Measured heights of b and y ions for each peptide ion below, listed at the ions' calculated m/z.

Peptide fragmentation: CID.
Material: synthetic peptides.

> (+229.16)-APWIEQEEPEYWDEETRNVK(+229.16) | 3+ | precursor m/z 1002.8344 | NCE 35
> 301.207 60 "b1"
> 376.276 60 "y1"
> 398.260 10 "b2"
> 423.772 80 "y5++"
> 475.344 30 "y2"
> 488.293 40 "y6++"
> 552.814 190 "y7++"
> 584.339 60 "b3"
> 589.387 50 "y3"
> 610.328 30 "y8++"
> 697.423 90 "b4"
> 703.367 50 "y9++"
> 745.488 10 "y4"
> 784.899 230 "y10++"
> 826.466 110 "b5"
> 846.536 40 "y5"
> 849.420 20 "y11++"
> 897.947 420 "y12++"
> 954.525 80 "b6"
> 962.468 160 "y13++"
> 975.578 30 "y6"
> 1026.989 50 "y14++"
> 1083.567 210 "b7"
> 1091.019 130 "y15++"
> 1104.621 90 "y7"
> 1155.540 220 "y16++"
> 1209.558 30 "b17++"
> 1212.082 90 "y17++"
> 1212.610 380 "b8"
> 1219.648 40 "y8"
> 1266.579 50 "b18++"
> 1305.121 50 "y18++"
> 1316.114 60 "b19++"
> 1353.648 999 "y19++"
> 1405.727 40 "y9"
> 1438.705 60 "b10"
> 1568.791 20 "y10"
> 1601.769 20 "b11"
> 1794.886 70 "y12"
> 1902.875 50 "b13"
> 1923.929 10 "y13"

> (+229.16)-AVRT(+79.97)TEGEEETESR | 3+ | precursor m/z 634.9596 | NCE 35
> 262.151 869 "y2"
> 278.692 160 "b3++"
> 301.207 100 "b1"
> 369.199 589 "b4++"
> 391.194 40 "y3"
> 400.276 100 "b2"
> 419.723 40 "b5++"
> 484.244 559 "b6++"
> 492.241 300 "y4"
> 512.755 190 "b7++"
> 556.377 20 "b3"
> 577.276 310 "b8++"
> 583.744 90 "y10++"
> 621.284 280 "y5"
> 641.798 140 "b9++"
> 706.319 360 "b10++"
> 737.391 10 "b4"
> 750.326 519 "y6"
> 752.302 60 "y12++"
> 756.843 70 "b11++"
> 801.836 50 "y13++"
> 821.364 999 "b12++"
> 838.439 30 "b5"
> 864.880 50 "b13++"
> 879.369 130 "y7"
> 936.391 819 "y8"
> 967.481 20 "b6"
> 1065.433 150 "y9"
> 1166.481 420 "y10"

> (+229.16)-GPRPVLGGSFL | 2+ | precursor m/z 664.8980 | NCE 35
> 279.170 107 "y2"
> 287.192 53 "b1"
> 368.737 40 "b5++"
> 425.279 80 "b6++"
> 453.790 53 "b7++"
> 473.279 80 "y9++"
> 480.245 13 "y5"
> 482.301 93 "b8++"
> 521.806 13 "y10++"
> 525.817 639 "b9++"
> 540.346 120 "b3"
> 593.329 80 "y6"
> 599.351 999 "b10++"
> 637.398 67 "b4"
> 736.467 93 "b5"
> 789.451 133 "y8"
> 849.551 133 "b6"
> 906.572 80 "b7"
> 963.594 107 "b8"
> 1042.604 120 "y10"
> 1050.626 386 "b9"
> 1197.694 67 "b10"

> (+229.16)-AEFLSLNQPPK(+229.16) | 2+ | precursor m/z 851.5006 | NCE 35
> 301.207 30 "b1"
> 376.276 410 "y1"
> 430.250 140 "b2"
> 473.328 180 "y2"
> 570.381 959 "y3"
> 577.318 190 "b3"
> 690.402 280 "b4"
> 698.440 80 "y4"
> 701.401 20 "y10++"
> 777.434 220 "b5"
> 812.483 230 "y5"
> 890.518 150 "b6"
> 925.567 90 "y6"
> 1004.561 220 "b7"
> 1012.599 280 "y7"
> 1125.683 110 "y8"
> 1132.620 999 "b8"
> 1229.673 40 "b9"
> 1272.751 100 "y9"
> 1401.794 40 "y10"

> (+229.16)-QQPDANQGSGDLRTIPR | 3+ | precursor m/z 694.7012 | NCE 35
> 272.172 70 "y2"
> 321.706 10 "y5++"
> 358.229 160 "b1"
> 378.248 999 "y6++"
> 385.256 40 "y3"
> 464.272 10 "y8++"
> 486.303 370 "y4"
> 507.788 10 "y9++"
> 536.299 30 "y10++"
> 583.340 30 "b3"
> 600.328 60 "y11++"
> 657.350 20 "y12++"
> 698.367 60 "b4"
> 750.382 30 "y14++"
> 755.489 120 "y6"
> 769.404 40 "b5"
> 798.900 320 "b13++"
> 849.424 80 "b14++"
> 862.937 60 "y16++"
> 883.447 70 "b6"
> 905.966 170 "b15++"
> 927.537 10 "y8"
> 954.492 80 "b16++"
> 1011.506 30 "b7"
> 1327.608 260 "b11"

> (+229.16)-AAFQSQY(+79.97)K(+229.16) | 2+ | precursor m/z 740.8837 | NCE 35
> 301.207 460 "b1"
> 372.244 500 "b2"
> 376.276 729 "y1"
> 481.731 20 "y5++"
> 519.313 509 "b3"
> 555.265 30 "y6++"
> 590.784 40 "y7++"
> 619.305 430 "y2"
> 647.371 999 "b4"
> 734.403 170 "b5"
> 747.364 40 "y3"
> 834.396 959 "y4"
> 862.462 260 "b6"
> 962.455 30 "y5"
> 1105.492 270 "b7"
> 1109.523 599 "y6"
> 1180.560 500 "y7"

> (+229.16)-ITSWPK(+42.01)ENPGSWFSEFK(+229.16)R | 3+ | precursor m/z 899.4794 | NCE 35
> 340.226 30 "y3++"
> 343.254 70 "b1"
> 444.302 70 "b2"
> 448.264 10 "y5++"
> 521.798 20 "y6++"
> 531.334 120 "b3"
> 532.377 30 "y2"
> 557.311 10 "b7++"
> 614.837 30 "y7++"
> 658.353 30 "y8++"
> 662.859 20 "b9++"
> 679.445 50 "y3"
> 686.864 20 "y9++"
> 691.369 10 "b10++"
> 717.413 250 "b4"
> 735.391 250 "y10++"
> 792.412 160 "y11++"
> 808.488 30 "y4"
> 814.466 10 "b5"
> 856.933 70 "y12++"
> 901.459 10 "b13++"
> 941.986 20 "y13++"
> 984.572 60 "b6"
> 990.512 999 "y14++"
> 1042.588 80 "y6"
> 1083.552 220 "y15++"
> 1113.614 140 "b7"
> 1127.068 100 "y16++"
> 1177.592 490 "y17++"
> 1227.657 160 "b8"
> 1228.668 150 "y7"
> 1261.660 110 "b17++"
> 1315.700 40 "y8"
> 1372.721 30 "y9"
> 1468.763 20 "b11"
> 1469.774 140 "y10"
> 1583.817 40 "y11"
> 1712.859 20 "y12"
> 1980.018 20 "y14"

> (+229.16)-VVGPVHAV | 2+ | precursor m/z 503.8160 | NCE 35
> 326.182 80 "y3"
> 329.239 20 "b1"
> 409.758 999 "b6++"
> 428.307 20 "b2"
> 445.276 759 "b7++"
> 485.328 30 "b3"
> 678.393 10 "y7"
> 681.450 470 "b5"
> 818.509 20 "b6"